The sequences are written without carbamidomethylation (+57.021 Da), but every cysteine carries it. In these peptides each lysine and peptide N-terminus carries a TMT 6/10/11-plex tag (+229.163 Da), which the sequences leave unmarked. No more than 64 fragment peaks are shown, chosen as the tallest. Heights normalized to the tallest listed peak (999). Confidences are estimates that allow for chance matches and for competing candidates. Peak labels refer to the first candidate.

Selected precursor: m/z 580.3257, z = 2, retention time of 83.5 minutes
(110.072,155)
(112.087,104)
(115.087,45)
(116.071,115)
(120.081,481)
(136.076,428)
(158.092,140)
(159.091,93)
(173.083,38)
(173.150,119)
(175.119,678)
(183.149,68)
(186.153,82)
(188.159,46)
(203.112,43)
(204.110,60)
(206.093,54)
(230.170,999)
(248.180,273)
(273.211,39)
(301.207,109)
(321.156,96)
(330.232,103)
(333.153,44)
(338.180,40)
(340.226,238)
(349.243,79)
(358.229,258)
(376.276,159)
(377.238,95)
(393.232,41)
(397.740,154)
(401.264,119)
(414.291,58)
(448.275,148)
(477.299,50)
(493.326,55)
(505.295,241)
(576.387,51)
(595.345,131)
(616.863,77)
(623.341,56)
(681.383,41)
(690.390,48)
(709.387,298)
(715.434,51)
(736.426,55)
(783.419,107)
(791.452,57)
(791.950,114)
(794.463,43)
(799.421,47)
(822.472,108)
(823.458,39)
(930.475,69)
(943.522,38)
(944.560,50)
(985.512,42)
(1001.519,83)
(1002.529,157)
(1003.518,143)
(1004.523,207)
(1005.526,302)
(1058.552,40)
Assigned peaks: 175.119 y1 +R | 338.180 y2 +Y | 783.419 y6 | 377.238 b1 +F | 448.275 b2 +A | 595.345 b3 +F | 709.387 b4 +N | 822.472 b5 +L | 158.092 y1-NH3 | 321.156 y2-NH3 | 349.243 a1 | 333.153 int(AFN) | 112.087 Imm-R-NH3 | 120.081 Imm-F | 136.076 Imm-Y | 230.170 tag ion
Best hit: FAFNLYR
Posterior probability: 0.99
Modifications: only the fixed ones
Chemical formula: C54[13C]4H83N12[15N]O12
Precursor error: -1.7 ppm
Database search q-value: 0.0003
Order not fixed by the main ion series: none

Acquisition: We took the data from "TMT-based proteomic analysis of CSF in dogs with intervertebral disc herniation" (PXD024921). The sample comes from Canis lupus familiaris. The sample: material: cerebrospinal fluid; multiplexed groups: intervertebral disc herniation and healthy control, with pooled internal standard. Peptides were produced with trypsin as the protease. The peptides were measured on Q Exactive Plus.